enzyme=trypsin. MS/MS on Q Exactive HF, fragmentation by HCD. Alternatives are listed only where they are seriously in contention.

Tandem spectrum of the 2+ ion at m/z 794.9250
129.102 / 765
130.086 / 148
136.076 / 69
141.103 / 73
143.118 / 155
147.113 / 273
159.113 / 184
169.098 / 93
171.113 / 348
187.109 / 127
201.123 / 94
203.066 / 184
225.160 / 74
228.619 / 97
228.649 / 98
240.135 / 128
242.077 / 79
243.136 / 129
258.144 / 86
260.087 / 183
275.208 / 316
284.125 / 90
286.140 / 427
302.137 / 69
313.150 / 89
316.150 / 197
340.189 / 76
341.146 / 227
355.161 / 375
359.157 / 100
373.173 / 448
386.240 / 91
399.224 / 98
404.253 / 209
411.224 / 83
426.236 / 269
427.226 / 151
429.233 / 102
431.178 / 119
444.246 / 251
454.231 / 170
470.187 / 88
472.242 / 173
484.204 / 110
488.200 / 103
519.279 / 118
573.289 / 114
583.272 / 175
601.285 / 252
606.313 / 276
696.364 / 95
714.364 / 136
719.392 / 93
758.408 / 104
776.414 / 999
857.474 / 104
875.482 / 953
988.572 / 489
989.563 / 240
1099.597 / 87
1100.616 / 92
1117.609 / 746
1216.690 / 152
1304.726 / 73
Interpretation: LGDSVEIVGLSDEKK
Reliability: high
Modifications: none; Chemical formula: C68H117N17O26; Matched intensity: 84%; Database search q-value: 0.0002; Observed mass: 1587.835 Da; Residues the ladder does not order: L1-G2
Fragment matches:
129.102 / 765 = y1-H2O
130.086 / 148 = y1-NH3
136.076 / 69 = ?
141.103 / 73 = ?
143.118 / 155 = a2
147.113 / 273 = y1
159.113 / 184 = internal SV-CO
169.098 / 93 = internal SV-H2O
171.113 / 348 = b2
187.109 / 127 = internal SV
201.123 / 94 = internal LS
203.066 / 184 = internal DS
225.160 / 74 = ?
228.619 / 97 = ?
228.649 / 98 = ?
240.135 / 128 = ?
242.077 / 79 = internal GDS-H2O
243.136 / 129 = internal EI
258.144 / 86 = a3
260.087 / 183 = internal GDS
275.208 / 316 = y2
284.125 / 90 = internal DSV-H2O
286.140 / 427 = b3
302.137 / 69 = internal DSV
313.150 / 89 = ?
316.150 / 197 = internal SVE
340.189 / 76 = ?
341.146 / 227 = ?
355.161 / 375 = b4-H2O
359.157 / 100 = internal GDSV
373.173 / 448 = b4
386.240 / 91 = y3-H2O
399.224 / 98 = internal EIVG
404.253 / 209 = y3
411.224 / 83 = ?
426.236 / 269 = ?
427.226 / 151 = ?
429.233 / 102 = y8-H2O^2+
431.178 / 119 = internal DSVE
444.246 / 251 = a5
454.231 / 170 = b5-H2O
470.187 / 88 = ?
472.242 / 173 = b5
484.204 / 110 = ?
488.200 / 103 = ?
519.279 / 118 = y4
573.289 / 114 = a6
583.272 / 175 = b6-H2O
601.285 / 252 = b6
606.313 / 276 = y5
696.364 / 95 = b7-H2O
714.364 / 136 = b7
719.392 / 93 = y6
758.408 / 104 = y7-H2O
776.414 / 999 = y7
857.474 / 104 = y8-H2O
875.482 / 953 = y8
988.572 / 489 = y9
989.563 / 240 = ?
1099.597 / 87 = y10-H2O
1100.616 / 92 = ?
1117.609 / 746 = y10
1216.690 / 152 = y11
1304.726 / 73 = ?